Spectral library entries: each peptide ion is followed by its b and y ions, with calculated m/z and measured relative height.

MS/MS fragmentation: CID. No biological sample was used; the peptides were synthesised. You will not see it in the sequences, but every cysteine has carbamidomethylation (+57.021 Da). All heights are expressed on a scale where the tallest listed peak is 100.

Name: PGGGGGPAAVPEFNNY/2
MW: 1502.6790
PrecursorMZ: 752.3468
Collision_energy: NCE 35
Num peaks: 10
551.257 2 b8
557.235 2 y4
622.294 21 b9
721.363 100 b10
783.331 97 y6
882.399 25 y7
947.458 2 b12
953.436 2 y8
1094.526 2 b13
1208.569 2 b14

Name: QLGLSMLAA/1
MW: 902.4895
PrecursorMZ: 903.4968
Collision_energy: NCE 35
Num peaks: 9
412.255 2 b4
492.249 2 y5
499.287 11 b5
605.333 4 y6
630.328 11 b6
662.354 11 y7
743.412 63 b7
775.438 8 y8
814.449 100 b8

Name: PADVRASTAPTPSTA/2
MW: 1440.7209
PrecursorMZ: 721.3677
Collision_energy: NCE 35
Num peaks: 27
278.135 2 y3
284.124 3 b3
375.187 42 y4
383.193 2 b4
476.235 3 y5
539.294 4 b5
573.288 68 y6
579.809 2 y12^2
582.804 4 b12^2
610.331 16 b6
626.320 13 b13^2
637.323 6 y13^2
644.325 30 y7
672.841 17 y14^2
676.844 34 b14^2
697.363 5 b7
745.373 3 y8
798.410 24 b8
832.405 2 y9
869.448 100 b9
903.442 2 y10
966.500 6 b10
1059.543 3 y11
1067.548 93 b11
1158.611 7 y12
1251.633 1 b13
1273.638 3 y13

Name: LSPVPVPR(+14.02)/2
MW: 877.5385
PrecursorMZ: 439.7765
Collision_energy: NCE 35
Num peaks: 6
201.123 2 b2
339.719 100 y6^2
383.235 2 y7^2
397.245 9 b4
482.309 20 y4
678.430 6 y6

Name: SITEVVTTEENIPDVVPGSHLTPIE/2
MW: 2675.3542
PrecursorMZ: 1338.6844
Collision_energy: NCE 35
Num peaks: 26
530.282 1 b5
709.388 2 y6
737.401 1 y14^2
831.446 2 b8
950.494 100 y9
1049.563 30 y10
1074.047 2 y20^2
1089.531 2 b10
1109.566 1 b21^2
1148.631 2 y11
1160.089 3 b22^2
1203.574 8 b11
1208.616 3 b23^2
1263.658 4 y12
1265.158 7 b24^2
1295.168 1 y24^2
1316.658 57 b12
1360.711 89 y13
1473.795 3 y14
1587.838 5 y15
1627.806 12 b15
1716.880 7 y16
1726.875 40 b16
1823.927 2 b17
1845.923 4 y17
1946.971 3 y18

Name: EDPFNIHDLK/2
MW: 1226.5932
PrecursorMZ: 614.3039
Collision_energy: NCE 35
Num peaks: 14
245.077 1 b2
260.197 11 y2
375.224 3 y3
492.269 100 y8^2
512.283 6 y4
549.783 3 y9^2
625.367 3 y5
716.325 2 b6
739.410 3 y6
853.384 2 b7
886.478 1 y7
968.411 5 b8
983.531 4 y8
1081.495 1 b9

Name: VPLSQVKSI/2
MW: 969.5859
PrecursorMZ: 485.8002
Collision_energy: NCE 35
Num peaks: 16
197.128 7 b2
219.134 13 y2
310.213 5 b3
347.229 9 y3
397.245 2 b4
420.253 10 b8^2
436.266 100 y8^2
446.297 5 y4
525.303 8 b5
574.356 5 y5
624.372 13 b6
661.388 28 y6
752.466 25 b7
774.472 25 y7
839.499 3 b8
871.525 11 y8

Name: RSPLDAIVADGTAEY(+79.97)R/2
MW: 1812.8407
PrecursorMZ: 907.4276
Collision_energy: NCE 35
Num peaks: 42
341.193 1 b3
418.149 14 y2
426.751 4 b8^2
454.277 4 b4
462.269 1 b9^2
481.684 2 y8^2
519.783 2 b10^2
531.219 2 y9^2
547.191 4 y3
548.293 2 b11^2
569.304 79 b5
587.761 2 y10^2
618.228 6 y4
623.279 3 y11^2
634.336 3 b13^2
640.341 6 b6
680.793 2 y12^2
698.857 2 b14^2
719.276 3 y5
737.335 4 y13^2
753.425 16 b7
776.297 100 y6
785.861 4 y14^2
820.372 4 b15^2
829.377 5 y15^2
852.494 20 b8
891.324 15 y7
923.531 8 b9
962.362 12 y8
1038.558 94 b10
1061.430 14 y9
1095.579 4 b11
1174.514 6 y10
1196.627 4 b12
1245.551 57 y11
1267.664 3 b13
1360.578 4 y12
1396.707 14 b14
1473.662 2 y13
1570.715 8 y14
1639.736 3 b15
1657.747 1 y15

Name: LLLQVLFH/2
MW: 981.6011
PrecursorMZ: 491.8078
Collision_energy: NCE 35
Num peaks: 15
156.077 2 y1
227.175 34 b2
303.145 12 y2
340.259 10 b3
378.724 27 y6^2
416.229 18 y3
435.266 4 y7^2
468.318 9 b4
515.298 23 y4
567.386 11 b5
643.356 29 y5
680.471 9 b6
756.440 100 y6
827.539 3 b7
869.524 4 y7

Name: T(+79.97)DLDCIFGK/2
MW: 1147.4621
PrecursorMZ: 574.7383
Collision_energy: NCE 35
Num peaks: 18
204.134 41 y2
232.647 11 y4^2
297.048 14 b2
312.662 37 y5^2
351.203 96 y3
370.176 40 y6^2
410.132 72 b3
426.718 57 y7^2
464.287 39 y4
484.231 4 y8^2
624.317 58 y5
685.190 17 b5
739.344 100 y6
798.274 39 b6
852.428 21 y7
945.342 6 b7
967.455 20 y8
1002.364 4 b8

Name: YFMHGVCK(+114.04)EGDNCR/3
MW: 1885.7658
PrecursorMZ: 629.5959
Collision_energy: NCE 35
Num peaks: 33
225.100 1 y3^2
282.613 1 y4^2
290.123 2 b4^2
311.139 16 b2
318.634 2 b5^2
335.150 8 y2
368.168 3 b6^2
375.645 6 y6^2
442.180 9 b3
448.183 3 b7^2
449.193 27 y3
496.714 28 y7^2
564.219 31 y4
569.252 31 b8^2
576.730 58 y8^2
579.238 34 b4
621.241 100 y5
633.773 2 b9^2
636.260 5 b5
654.775 31 y10^2
662.284 9 b10^2
719.798 22 b11^2
723.304 45 y11^2
735.328 39 b6
750.284 42 y6
776.819 7 b12^2
788.824 58 y12^2
856.834 14 b13^2
862.359 17 y13^2
895.359 29 b7
992.421 6 y7
1152.452 2 y8
1308.542 2 y10